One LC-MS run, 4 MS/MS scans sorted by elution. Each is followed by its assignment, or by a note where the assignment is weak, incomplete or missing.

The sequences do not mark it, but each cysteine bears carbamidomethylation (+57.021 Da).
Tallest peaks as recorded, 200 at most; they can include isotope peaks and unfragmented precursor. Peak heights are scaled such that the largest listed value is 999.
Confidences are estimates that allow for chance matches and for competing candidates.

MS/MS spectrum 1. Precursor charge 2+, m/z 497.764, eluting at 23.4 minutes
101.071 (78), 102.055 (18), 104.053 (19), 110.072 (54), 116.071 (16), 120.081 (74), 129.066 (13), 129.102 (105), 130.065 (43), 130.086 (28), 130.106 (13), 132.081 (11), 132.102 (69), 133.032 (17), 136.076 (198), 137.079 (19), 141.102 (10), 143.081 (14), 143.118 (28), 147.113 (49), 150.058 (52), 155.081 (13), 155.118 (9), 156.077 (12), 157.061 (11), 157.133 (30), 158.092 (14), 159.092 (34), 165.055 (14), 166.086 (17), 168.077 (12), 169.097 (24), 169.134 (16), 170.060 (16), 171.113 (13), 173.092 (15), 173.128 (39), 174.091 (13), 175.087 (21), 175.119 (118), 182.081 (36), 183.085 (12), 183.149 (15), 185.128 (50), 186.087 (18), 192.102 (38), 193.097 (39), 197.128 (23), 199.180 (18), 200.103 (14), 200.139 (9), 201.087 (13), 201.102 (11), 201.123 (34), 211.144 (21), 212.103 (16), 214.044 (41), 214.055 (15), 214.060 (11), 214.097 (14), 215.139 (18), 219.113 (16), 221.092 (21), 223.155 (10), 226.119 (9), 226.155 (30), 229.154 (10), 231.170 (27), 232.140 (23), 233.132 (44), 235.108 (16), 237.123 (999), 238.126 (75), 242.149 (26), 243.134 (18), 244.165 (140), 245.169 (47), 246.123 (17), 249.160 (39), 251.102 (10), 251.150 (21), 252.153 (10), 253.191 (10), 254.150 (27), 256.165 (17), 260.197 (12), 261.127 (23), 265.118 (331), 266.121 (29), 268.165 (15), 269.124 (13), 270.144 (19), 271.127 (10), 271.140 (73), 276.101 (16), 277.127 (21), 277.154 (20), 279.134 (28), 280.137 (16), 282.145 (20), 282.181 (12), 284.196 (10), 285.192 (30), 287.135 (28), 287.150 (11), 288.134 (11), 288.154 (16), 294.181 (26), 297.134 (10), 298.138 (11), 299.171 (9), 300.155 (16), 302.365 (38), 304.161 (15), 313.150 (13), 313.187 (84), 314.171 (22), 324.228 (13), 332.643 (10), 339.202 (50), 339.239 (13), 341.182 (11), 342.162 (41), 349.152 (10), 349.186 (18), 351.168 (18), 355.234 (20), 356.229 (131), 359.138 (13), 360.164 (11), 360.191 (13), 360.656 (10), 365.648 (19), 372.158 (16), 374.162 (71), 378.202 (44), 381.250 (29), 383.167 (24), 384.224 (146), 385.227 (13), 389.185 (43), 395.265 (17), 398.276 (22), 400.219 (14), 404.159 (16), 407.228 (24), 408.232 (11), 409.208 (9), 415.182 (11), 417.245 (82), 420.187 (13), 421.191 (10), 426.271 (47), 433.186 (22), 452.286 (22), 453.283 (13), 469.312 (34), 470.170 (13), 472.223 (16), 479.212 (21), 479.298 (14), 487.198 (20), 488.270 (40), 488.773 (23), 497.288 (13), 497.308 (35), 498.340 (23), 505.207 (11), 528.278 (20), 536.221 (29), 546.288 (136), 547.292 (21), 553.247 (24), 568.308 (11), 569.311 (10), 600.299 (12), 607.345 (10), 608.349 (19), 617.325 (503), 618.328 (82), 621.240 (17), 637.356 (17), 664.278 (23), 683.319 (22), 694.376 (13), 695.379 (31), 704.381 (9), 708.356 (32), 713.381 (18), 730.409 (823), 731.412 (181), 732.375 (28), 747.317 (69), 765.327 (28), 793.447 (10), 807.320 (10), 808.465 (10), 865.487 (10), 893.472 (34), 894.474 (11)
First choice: TYLAEIER, confident, 99%
Labelled peaks: Imm-E = 102.06 | Imm-Y = 136.08 | Imm-Y iso1 = 137.08 | internal-LA-CO = 157.13 | y(1)-NH3+ = 158.09 | internal-AE-CO = 173.09 | y(1)+ = 175.12 | internal-LA = 185.13 | internal-AE = 201.09 | internal-EI-CO = 215.14 | a(2)+ = 237.12 | a(2)+ iso1 = 238.13 | internal-EI = 243.13 | internal-YL-CO = 249.16 | b(2)+ = 265.12 | b(2)+ iso1 = 266.12 | internal-YL = 277.15 | y(2)-NH3+ = 287.14 | y(2)+ = 304.16 | internal-LAE = 314.17 | b(3)-H2O+ = 360.19 | b(3)+ = 378.20 | y(3)-NH3+ = 400.22 | y(3)+ = 417.25 | y(4)-H2O+ = 528.28 | y(4)+ = 546.29 | y(4)+ iso1 = 547.29 | y(5)-NH3+ = 600.30 | y(5)+ = 617.33 | y(5)+ iso1 = 618.33 | y(6)-NH3+ = 713.38 | y(6)+ = 730.41 | y(6)+ iso1 = 731.41 | y(7)+ = 893.47 | y(7)+ iso1 = 894.47

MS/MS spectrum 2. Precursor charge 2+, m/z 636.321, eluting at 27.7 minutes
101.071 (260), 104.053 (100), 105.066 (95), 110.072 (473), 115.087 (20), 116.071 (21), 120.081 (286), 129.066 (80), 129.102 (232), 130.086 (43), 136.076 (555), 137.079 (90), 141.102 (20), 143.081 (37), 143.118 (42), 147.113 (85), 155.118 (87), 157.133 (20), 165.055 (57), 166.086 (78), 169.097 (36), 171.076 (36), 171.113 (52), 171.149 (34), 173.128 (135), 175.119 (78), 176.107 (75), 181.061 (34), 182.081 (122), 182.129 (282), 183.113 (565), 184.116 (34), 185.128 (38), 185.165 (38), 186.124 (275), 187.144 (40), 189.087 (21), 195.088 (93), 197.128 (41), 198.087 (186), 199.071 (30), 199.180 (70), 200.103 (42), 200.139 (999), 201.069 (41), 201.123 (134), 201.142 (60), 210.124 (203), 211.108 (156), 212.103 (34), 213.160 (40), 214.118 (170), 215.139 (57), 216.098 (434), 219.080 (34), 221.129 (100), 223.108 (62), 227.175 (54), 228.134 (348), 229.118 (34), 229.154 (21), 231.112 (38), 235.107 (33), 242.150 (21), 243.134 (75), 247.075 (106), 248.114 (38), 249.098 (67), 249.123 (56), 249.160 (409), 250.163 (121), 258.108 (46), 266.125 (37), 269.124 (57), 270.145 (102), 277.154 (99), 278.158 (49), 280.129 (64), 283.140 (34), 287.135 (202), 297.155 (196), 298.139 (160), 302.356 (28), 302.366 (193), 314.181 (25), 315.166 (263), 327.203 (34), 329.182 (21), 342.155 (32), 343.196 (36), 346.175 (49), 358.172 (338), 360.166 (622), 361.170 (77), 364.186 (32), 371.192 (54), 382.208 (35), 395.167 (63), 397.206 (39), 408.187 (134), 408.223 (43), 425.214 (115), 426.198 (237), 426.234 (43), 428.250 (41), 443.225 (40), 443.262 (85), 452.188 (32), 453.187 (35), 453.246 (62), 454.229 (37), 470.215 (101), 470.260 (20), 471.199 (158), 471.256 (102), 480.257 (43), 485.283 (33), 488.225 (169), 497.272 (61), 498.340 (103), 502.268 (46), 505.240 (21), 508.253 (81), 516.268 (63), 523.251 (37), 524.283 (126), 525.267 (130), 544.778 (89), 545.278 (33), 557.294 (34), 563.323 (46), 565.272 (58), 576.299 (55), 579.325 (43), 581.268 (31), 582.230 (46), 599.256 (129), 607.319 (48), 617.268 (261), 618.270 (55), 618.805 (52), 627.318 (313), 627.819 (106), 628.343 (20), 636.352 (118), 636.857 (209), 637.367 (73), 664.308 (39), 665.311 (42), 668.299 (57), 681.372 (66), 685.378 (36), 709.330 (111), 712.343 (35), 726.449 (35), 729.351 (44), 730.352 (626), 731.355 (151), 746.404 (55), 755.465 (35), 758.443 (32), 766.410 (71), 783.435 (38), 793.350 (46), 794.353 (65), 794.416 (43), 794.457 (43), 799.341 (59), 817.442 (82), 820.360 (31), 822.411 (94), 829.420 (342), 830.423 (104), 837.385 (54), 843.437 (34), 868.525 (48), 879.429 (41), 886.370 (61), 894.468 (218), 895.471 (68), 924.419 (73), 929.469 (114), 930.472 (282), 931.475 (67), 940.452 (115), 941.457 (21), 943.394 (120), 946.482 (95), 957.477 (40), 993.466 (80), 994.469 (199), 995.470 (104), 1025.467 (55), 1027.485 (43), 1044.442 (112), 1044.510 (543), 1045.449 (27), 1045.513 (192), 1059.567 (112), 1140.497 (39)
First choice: QVSQVLEQHGF, confident, 99%
Labelled peaks: a(1)+ = 101.07 | Imm-H = 110.07 | Imm-F = 120.08 | y(1)+ = 166.09 | internal-VL-CO = 185.17 | internal-HG = 195.09 | internal-SQ-H2O = 198.09 | a(2)+ = 200.14 | a(2)+ iso1 = 201.14 | b(2)-H2O+ = 210.12 | b(2)-NH3+ = 211.11 | internal-VL = 213.16 | internal-LE-CO = 215.14 | internal-SQ = 216.10 | y(2)+ = 223.11 | b(2)+ = 228.13 | internal-LE = 243.13 | internal-EQ = 258.11 | internal-QH = 266.13 | b(3)-H2O+ = 297.16 | b(3)-NH3+ = 298.14 | b(3)+ = 315.17 | y(3)-H2O+ = 342.16 | y(3)+ = 360.17 | y(3)+ iso1 = 361.17 | internal-LEQ = 371.19 | internal-EQH = 395.17 | b(4)-H2O+ = 425.21 | b(4)-NH3+ = 426.20 | internal-SQVL = 428.25 | b(4)+ = 443.23 | internal-EQHG = 452.19 | y(4)-H2O+ = 470.22 | internal-QVLE = 470.26 | y(4)-NH3+ = 471.20 | y(4)+ = 488.23 | internal-LEQH = 508.25 | b(9)-H2O++ = 516.27 | b(5)-H2O+ = 524.28 | b(9)++ = 525.27 | b(10)-H2O++ = 544.78 | b(10)-H2O++ iso1 = 545.28 | y(5)-H2O+ = 599.26 | y(5)+ = 617.27 | y(5)+ iso1 = 618.27 | precursor-H2O++ = 627.32 | precursor-H2O++ iso1 = 627.82 | y(6)-H2O+ = 712.34 | y(6)+ = 730.35 | y(6)+ iso1 = 731.36 | b(7)-H2O+ = 766.41 | y(7)+ = 829.42 | y(7)+ iso1 = 830.42 | b(8)-H2O+ = 894.47 | b(8)-H2O+ iso1 = 895.47 | y(8)-NH3+ = 940.45 | y(8)-NH3+ iso1 = 941.46 | y(8)+ = 957.48 | y(9)-NH3+ = 1027.49 | y(9)+ = 1044.51 | y(9)+ iso1 = 1045.51

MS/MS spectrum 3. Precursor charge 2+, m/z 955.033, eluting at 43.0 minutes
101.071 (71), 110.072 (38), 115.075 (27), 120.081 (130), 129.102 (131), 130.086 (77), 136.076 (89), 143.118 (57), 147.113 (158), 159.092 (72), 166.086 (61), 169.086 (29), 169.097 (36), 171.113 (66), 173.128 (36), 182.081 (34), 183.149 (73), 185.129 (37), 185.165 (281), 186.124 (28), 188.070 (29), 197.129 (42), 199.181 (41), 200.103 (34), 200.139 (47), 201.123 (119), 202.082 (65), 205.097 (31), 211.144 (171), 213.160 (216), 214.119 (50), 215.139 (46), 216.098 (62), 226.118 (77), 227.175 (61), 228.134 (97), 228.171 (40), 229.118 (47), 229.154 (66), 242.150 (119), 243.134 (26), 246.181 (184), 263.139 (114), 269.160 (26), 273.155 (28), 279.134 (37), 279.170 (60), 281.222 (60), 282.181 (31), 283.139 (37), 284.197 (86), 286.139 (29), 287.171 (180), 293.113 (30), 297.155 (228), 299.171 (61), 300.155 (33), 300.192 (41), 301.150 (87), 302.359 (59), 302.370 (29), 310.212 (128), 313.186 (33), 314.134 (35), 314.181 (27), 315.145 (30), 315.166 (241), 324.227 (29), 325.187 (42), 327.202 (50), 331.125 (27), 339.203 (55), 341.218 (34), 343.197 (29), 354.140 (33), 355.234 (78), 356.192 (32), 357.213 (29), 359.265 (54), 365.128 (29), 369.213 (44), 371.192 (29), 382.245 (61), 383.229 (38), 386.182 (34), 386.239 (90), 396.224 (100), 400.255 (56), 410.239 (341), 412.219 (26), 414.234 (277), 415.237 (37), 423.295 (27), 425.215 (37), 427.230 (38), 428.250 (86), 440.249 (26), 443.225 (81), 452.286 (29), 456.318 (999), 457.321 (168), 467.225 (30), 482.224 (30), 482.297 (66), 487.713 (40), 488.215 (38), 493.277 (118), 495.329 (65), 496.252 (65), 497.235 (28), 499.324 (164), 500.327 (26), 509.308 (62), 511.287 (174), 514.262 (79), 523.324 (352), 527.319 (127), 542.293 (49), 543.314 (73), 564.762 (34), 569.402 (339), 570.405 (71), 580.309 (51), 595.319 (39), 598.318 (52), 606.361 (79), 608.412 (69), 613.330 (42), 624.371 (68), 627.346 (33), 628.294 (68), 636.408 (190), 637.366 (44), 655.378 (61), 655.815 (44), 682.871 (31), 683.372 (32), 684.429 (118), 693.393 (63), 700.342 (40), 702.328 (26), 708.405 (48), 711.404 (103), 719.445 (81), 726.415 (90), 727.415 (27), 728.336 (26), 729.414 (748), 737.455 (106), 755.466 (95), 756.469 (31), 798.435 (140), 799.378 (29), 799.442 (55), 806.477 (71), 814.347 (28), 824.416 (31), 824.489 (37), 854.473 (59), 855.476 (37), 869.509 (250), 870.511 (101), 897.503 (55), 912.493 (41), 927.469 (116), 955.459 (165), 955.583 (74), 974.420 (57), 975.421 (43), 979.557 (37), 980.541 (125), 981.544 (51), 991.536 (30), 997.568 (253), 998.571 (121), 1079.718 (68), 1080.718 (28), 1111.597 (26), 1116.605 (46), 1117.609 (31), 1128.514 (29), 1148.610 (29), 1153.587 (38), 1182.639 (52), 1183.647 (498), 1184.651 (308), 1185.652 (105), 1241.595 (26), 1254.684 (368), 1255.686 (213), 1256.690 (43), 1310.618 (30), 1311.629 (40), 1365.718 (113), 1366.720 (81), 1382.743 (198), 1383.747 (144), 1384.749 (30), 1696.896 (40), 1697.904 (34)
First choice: VLSGGIQAWQNADLPLVK, confident, 99%
Labelled peaks: Imm-Q = 101.07 | y(1)-H2O+ = 129.10 | y(1)-NH3+ = 130.09 | internal-GI-CO = 143.12 | y(1)+ = 147.11 | Imm-W = 159.09 | internal-GI = 171.11 | internal-LS-CO = 173.13 | internal-LP-CO = 183.15 | a(2)+ = 185.17 | internal-QA = 200.10 | internal-LS = 201.12 | internal-SGG = 202.08 | internal-LP = 211.14 | b(2)+ = 213.16 | internal-GGI = 228.13 | y(2)-H2O+ = 228.17 | internal-DL = 229.12 | y(2)-NH3+ = 229.15 | internal-IQ = 242.15 | y(2)+ = 246.18 | b(3)-H2O+ = 282.18 | internal-GIQ = 299.17 | internal-ADL = 300.16 | b(3)+ = 300.19 | internal-PLV = 310.21 | internal-IQA = 313.19 | internal-WQ = 315.15 | internal-LSGG = 315.17 | internal-LPL = 324.23 | b(4)-H2O+ = 339.20 | internal-GGIQ = 356.19 | b(4)+ = 357.21 | y(3)+ = 359.27 | internal-QAW = 386.18 | a(5)+ = 386.24 | b(5)-H2O+ = 396.22 | b(5)+ = 414.23 | b(5)+ iso1 = 415.24 | internal-LPLV = 423.30 | y(4)+ = 456.32 | y(4)+ iso1 = 457.32 | a(6)+ = 499.32 | a(6)+ iso1 = 500.33 | b(6)-H2O+ = 509.31 | b(6)+ = 527.32 | y(5)+ = 569.40 | y(5)+ iso1 = 570.41 | b(7)-H2O+ = 637.37 | b(7)+ = 655.38 | y(12)-H2O++ = 682.87 | y(12)-H2O++ iso1 = 683.37 | y(6)+ = 684.43 | b(8)-H2O+ = 708.41 | b(8)+ = 726.42 | b(8)+ iso1 = 727.42 | y(7)-H2O+ = 737.46 | y(7)+ = 755.47 | y(7)+ iso1 = 756.47 | y(8)+ = 869.51 | y(8)+ iso1 = 870.51 | b(9)+ = 912.49 | y(9)-H2O+ = 979.56 | y(9)-NH3+ = 980.54 | y(9)-NH3+ iso1 = 981.54 | y(9)+ = 997.57 | y(9)+ iso1 = 998.57 | y(10)+ = 1183.65 | y(10)+ iso1 = 1184.65 | y(10)+ iso2 = 1185.65 | y(11)+ = 1254.68 | y(11)+ iso1 = 1255.69 | y(11)+ iso2 = 1256.69 | y(12)-NH3+ = 1365.72 | y(12)-NH3+ iso1 = 1366.72 | y(12)+ = 1382.74 | y(12)+ iso1 = 1383.75 | y(12)+ iso2 = 1384.75 | y(16)+ = 1696.90 | y(16)+ iso1 = 1697.90

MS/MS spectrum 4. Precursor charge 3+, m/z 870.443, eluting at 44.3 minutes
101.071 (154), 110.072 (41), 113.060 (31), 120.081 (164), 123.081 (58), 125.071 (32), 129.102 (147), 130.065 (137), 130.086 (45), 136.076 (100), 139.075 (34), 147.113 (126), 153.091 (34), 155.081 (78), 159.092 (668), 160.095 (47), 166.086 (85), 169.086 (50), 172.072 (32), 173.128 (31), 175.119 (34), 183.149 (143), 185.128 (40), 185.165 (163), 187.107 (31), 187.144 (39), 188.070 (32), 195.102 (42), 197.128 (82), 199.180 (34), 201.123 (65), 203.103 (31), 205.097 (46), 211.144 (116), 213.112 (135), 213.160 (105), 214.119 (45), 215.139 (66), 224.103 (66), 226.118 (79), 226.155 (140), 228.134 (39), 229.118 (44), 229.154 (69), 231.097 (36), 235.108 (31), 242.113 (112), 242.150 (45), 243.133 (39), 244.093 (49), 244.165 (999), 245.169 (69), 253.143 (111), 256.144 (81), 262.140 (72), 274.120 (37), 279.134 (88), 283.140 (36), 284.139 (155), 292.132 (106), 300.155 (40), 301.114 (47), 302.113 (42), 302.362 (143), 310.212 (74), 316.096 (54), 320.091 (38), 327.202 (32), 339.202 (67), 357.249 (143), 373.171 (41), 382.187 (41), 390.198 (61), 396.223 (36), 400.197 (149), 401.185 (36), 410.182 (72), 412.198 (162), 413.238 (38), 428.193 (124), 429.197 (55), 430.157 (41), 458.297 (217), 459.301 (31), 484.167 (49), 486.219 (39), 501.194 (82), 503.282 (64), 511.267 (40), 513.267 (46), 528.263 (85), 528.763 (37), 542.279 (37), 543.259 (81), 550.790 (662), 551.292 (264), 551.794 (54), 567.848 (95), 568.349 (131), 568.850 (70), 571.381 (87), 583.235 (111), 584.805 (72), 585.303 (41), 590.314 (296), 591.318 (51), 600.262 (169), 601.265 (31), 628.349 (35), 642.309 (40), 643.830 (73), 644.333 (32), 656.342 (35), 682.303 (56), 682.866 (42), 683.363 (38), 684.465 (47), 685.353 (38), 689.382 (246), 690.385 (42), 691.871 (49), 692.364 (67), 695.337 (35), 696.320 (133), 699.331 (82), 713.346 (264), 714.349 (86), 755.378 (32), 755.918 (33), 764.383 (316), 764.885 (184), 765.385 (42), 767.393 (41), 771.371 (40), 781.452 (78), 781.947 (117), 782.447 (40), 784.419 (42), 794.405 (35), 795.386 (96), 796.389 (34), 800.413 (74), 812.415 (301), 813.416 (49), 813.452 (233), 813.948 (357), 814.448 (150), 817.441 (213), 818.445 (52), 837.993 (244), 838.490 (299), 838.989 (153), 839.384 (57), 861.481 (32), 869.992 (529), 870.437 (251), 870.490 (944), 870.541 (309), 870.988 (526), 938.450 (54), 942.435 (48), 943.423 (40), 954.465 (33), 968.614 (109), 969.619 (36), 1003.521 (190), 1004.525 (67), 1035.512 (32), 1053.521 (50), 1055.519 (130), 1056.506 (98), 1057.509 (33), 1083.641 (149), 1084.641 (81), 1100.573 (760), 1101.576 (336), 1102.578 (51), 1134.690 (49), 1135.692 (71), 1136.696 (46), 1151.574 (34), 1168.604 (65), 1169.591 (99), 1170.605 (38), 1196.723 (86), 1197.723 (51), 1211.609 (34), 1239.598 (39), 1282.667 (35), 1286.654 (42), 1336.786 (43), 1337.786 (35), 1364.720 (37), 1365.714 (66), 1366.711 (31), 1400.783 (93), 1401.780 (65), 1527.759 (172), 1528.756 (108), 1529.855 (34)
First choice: ADEVLNADLNAYMDARAAIMSLLK as its M+1 isotope, tentative, 50% or FEFWLTPAM(ox)SANGGLIKENEIPK as its M+1 isotope, doubtful, 10%
Another sequence also explains some of the peaks.
Labelled peaks (top candidate): y(1)-H2O+ = 129.10 | y(1)-NH3+ = 130.09 | Imm-Y = 136.08 | y(1)+ = 147.11 | y(3)++ = 187.14 | b(5)+ = 528.26 | b(6)+ = 642.31 | a(7)+ = 685.35 | b(7)-H2O+ = 695.34 | b(7)-NH3+ = 696.32 | b(7)+ = 713.35 | b(7)+ iso1 = 714.35 | b(10)+ = 1055.52 | y(22)++ = 1211.61

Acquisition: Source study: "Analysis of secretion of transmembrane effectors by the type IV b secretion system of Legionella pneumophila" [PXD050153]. Sample organism: Legionella pneumophila. The enzyme used for digestion was trypsin. Fragmentation was carried out by HCD, with Q Exactive as the instrument.